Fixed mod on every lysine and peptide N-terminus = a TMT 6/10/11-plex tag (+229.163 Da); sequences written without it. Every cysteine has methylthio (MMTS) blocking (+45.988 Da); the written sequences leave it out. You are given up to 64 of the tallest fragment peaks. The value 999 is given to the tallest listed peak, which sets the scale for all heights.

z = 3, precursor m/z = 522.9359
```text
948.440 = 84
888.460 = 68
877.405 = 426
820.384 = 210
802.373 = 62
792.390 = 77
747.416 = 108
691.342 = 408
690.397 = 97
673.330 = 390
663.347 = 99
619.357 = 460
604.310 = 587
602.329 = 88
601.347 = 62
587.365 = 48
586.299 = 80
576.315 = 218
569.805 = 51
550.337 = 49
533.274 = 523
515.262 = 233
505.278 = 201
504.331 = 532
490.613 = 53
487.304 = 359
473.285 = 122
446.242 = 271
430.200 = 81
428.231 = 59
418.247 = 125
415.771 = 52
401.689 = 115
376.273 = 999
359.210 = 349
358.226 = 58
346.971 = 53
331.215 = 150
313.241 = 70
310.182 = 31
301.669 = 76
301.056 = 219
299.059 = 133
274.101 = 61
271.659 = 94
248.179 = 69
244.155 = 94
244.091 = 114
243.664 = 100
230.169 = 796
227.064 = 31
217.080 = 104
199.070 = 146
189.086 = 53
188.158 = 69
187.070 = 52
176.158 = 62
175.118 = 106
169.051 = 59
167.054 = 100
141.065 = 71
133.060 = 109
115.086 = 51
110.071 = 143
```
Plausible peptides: {"ESSASEGADQK": 0.99}
Modified residues: only the fixed ones
Molecular formula: C58[13C]8H109N15[15N]2O26
Calculated monoisotopic mass: 1565.7939 Da
Share of listed intensity explained: 80%
Cleavages seen: 10 of 10
Ion assignments: 376.273 y1 | 504.331 y2 | 619.357 y3 | 310.182 y3++ | 690.397 y4 | 747.416 y5 | 359.210 b1 | 446.242 b2 | 533.274 b3 | 604.310 b4 | 691.342 b5 | 820.384 b6 | 877.405 b7 | 948.440 b8 | 487.304 y2-NH3 | 244.155 y2-NH3++ | 601.347 y3-H2O | 602.329 y3-NH3 | 301.669 y3-NH3++ | 428.231 b2-H2O | 515.262 b3-H2O | 586.299 b4-H2O | 673.330 b5-H2O | 802.373 b6-H2O | 331.215 a1 | 418.247 a2 | 505.278 a3 | 576.315 a4 | 663.347 a5 | 792.390 a6 | 187.070 internal EG | 189.086 internal SE-CO | 199.070 internal SE-H2O | 217.080 internal SE | 244.091 internal DQ | 274.101 internal SEG | 230.169 intact tag

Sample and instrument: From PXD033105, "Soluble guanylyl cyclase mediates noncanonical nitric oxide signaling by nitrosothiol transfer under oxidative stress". The study covers Mus musculus and Rattus norvegicus. enzyme=trypsin. The instrument in this experiment was Q Exactive HF.